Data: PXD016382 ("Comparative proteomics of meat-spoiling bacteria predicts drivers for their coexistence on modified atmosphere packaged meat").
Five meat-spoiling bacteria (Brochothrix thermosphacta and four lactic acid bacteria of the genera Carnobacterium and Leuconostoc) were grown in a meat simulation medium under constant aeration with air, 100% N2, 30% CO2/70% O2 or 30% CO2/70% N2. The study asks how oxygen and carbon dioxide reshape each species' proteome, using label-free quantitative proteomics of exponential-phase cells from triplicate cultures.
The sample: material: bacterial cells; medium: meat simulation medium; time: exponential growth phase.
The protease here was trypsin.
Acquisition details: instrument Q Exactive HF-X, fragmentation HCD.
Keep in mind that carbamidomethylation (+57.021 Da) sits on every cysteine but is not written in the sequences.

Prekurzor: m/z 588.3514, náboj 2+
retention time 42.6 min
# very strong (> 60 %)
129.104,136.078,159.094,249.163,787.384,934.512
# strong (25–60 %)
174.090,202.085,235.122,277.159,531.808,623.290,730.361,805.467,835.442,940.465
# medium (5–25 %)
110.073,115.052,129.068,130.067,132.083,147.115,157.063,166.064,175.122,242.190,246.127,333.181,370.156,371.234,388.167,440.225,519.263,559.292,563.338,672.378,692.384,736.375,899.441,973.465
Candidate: IKELEAFVAR
How sure: very strong
Modified residues: none; Molecular formula: C54H90N14O15; Matched intensity: 17%; Protein match: ABC transporter ATP-binding protein (ykpA, A0A1D2KY73); Taxon: Brochothrix thermosphacta; Precursor neutral mass: 1174.688 Da
Annotated peaks: 175.122 -> y1, 242.190 -> b2, 371.234 -> b3, 531.808 -> y9^2, 563.338 -> y5, 692.384 -> y6, 805.467 -> y7, 934.512 -> y8